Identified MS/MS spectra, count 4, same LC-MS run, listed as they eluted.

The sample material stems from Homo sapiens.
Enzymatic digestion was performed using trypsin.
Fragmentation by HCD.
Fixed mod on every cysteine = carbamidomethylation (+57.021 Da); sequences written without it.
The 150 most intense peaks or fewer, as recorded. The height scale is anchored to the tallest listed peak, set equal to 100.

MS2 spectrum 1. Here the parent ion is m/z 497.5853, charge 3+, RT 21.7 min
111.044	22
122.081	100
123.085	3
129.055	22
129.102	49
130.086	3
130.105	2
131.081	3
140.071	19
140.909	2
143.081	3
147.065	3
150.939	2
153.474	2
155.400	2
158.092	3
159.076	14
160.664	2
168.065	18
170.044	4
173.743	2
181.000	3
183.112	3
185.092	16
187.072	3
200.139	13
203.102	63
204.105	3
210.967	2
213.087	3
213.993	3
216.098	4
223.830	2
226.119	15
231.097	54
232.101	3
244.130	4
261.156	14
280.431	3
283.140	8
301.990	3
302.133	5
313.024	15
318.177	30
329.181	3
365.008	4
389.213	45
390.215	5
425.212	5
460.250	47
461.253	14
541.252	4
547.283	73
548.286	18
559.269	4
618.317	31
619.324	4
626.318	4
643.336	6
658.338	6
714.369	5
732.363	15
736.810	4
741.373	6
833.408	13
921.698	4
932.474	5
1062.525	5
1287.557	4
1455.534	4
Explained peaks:
y2	261.156
y2^2	131.081
y3	318.177
y4	389.213
y5	460.250
y6	547.283
y7	618.317
y8	732.363
y9	833.408
y10	932.474
b2	231.097
b3	302.133
b5	559.269
b6	658.338
y1-H2O	129.102
y1-NH3	130.086
y2-NH3	244.130
b2-H2O	213.087
b7-H2O	741.373
a2	203.102
internal-AA	143.081
internal-AS	159.076
internal-AK	200.139
internal-TN	216.098
internal-EAK	329.181
y1-H2O M+1	130.105
a2 M+1	204.105
b2 M+1	232.101
y4 M+1	390.215
y5 M+1	461.253
y6 M+1	548.286
y7 M+1	619.324
Rank 1: TEAKEVTNASAAGNK (almost certain)
PTMs: none | Chemical formula: C60H103N19O25 | Share of listed intensity explained: 63% | Bond coverage: 11 of 14 | Neutral mass: 1489.734 Da

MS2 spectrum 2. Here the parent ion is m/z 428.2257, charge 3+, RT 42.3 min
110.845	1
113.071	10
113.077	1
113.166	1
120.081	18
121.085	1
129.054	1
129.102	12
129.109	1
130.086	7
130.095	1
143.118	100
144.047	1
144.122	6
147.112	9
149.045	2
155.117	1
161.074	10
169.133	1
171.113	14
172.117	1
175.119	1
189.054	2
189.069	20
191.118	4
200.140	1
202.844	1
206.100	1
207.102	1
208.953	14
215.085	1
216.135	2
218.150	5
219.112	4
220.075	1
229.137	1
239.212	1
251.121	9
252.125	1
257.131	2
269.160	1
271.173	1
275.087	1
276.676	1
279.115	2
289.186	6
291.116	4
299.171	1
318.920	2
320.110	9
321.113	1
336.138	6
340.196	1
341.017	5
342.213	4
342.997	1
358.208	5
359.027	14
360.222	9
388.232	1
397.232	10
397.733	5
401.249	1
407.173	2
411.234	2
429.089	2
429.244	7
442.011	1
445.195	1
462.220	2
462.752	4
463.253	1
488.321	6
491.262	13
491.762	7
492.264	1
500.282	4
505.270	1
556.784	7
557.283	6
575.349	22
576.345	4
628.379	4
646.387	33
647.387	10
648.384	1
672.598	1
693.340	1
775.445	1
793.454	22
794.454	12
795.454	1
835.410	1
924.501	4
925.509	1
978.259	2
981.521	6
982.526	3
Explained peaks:
y1	147.112
y2	218.150
y3	289.186
y4	360.222
y5	488.321
y6	575.349
y7	646.387
y8	793.454
y8^2	397.232
y9	924.501
y9^2	462.752
y10	981.521
y10^2	491.262
y11^2	556.784
b2	171.113
y1-H2O	129.102
y1-NH3	130.086
y2-H2O	200.140
y3-H2O	271.173
y4-H2O	342.213
y7-H2O	628.379
y8-H2O	775.445
y8-H2O^2	388.232
a2	143.118
internal-MG-CO	161.074
internal-MG	189.069
internal-FA-CO	191.118
internal-SK	216.135
internal-FA	219.112
internal-MF-CO	251.121
internal-MF	279.115
internal-MGM	320.110
internal-GMF	336.138
internal-ASKA	358.208
internal-GMFA	407.173
imm(F)	120.081
imm(F) M+1	121.085
a2 M+1	144.122
b2 M+1	172.117
internal-MF-CO M+1	252.125
internal-MGM M+1	321.113
y8^2 M+1	397.733
y9^2 M+1	463.253
y10^2 M+1	491.762
y10^2 M+2	492.264
y11^2 M+1	557.283
y7 M+1	647.387
y8 M+1	794.454
y8 M+2	795.454
y9 M+1	925.509
y10 M+1	982.526
Rank 1: GIMGMFASKAAAK (almost certain)
PTMs: none | Chemical formula: C56H95N15O15S2 | Share of listed intensity explained: 80% | Bond coverage: 11 of 12 | Neutral mass: 1281.655 Da

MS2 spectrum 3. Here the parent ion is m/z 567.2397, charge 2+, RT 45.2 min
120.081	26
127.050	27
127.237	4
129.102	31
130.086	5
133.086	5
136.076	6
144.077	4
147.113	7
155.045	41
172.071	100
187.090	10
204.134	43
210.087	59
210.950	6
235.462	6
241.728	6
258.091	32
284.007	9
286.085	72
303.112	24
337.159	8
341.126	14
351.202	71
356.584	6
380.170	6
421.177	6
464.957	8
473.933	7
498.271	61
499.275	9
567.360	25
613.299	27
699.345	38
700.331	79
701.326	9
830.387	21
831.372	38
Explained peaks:
y1	147.113
y2	204.134
y3	351.202
y4	498.271
y5	613.299
y6	700.331
y7	831.372
b2	172.071
b3	303.112
y1-H2O	129.102
y1-NH3	130.086
b2-NH3	155.045
b3-NH3	286.085
a2	144.077
imm(F)	120.081
y4 M+1	499.275
Rank 1: GNMMSN[Deamidated]FFGK (almost certain)
PTMs: deamidation on N6 | Chemical formula: C49H72N12O15S2 | Share of listed intensity explained: 67% | Bond coverage: 8 of 9 | Neutral mass: 1132.465 Da

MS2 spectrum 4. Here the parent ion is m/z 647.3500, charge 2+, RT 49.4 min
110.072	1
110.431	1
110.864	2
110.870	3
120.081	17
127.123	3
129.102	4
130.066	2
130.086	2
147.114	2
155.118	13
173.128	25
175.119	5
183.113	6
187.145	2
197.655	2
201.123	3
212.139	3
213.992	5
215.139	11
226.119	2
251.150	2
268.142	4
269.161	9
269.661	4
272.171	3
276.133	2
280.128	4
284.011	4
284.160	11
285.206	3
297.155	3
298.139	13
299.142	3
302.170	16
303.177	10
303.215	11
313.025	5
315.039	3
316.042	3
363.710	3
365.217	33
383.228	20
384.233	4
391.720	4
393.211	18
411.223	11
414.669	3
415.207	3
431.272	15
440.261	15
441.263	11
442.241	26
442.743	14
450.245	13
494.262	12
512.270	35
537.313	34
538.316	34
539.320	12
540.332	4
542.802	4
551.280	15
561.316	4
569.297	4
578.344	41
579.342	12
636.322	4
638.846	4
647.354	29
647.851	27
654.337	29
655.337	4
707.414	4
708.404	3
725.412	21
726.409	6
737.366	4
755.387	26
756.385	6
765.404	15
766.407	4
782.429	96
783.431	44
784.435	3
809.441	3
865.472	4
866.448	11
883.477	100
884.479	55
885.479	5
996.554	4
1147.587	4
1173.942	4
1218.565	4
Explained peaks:
y1	147.114
y2	303.215
y3	431.272
y4	578.344
y5	725.412
y6	782.429
y6^2	391.720
y7	883.477
y7^2	442.241
y8	996.554
b3	298.139
b4	411.223
b5	512.270
b6	569.297
b10	1147.587
y1-H2O	129.102
y1-NH3	130.086
y4-NH3	561.316
y6-NH3	765.404
y7-H2O	865.472
y7-NH3	866.448
b3-H2O	280.128
b4-H2O	393.211
b5-H2O	494.262
b6-H2O	551.280
a2	183.113
a4	383.228
parent-NH3^2	638.846
parent^2	647.354
internal-SI-CO	173.128
internal-IT-CO	187.145
internal-SI	201.123
internal-IT	215.139
internal-FQ	276.133
internal-SIT-H2O	284.160
internal-SIT	302.170
imm(F)	120.081
b3 M+1	299.142
a4 M+1	384.233
y7^2 M+1	442.743
y4 M+1	579.342
parent^2 M+1	647.851
y5 M+1	726.409
y6-NH3 M+1	766.407
y6 M+1	783.431
y6 M+2	784.435
y7 M+1	884.479
y7 M+2	885.479
Rank 1: [Gln->pyro-Glu]-QVSITGFFQRK (almost certain)
PTMs: cyclisation to pyroglutamate on the N-terminus | Chemical formula: C60H92N16O16 | Share of listed intensity explained: 69% | Bond coverage: 8 of 10 | Neutral mass: 1292.685 Da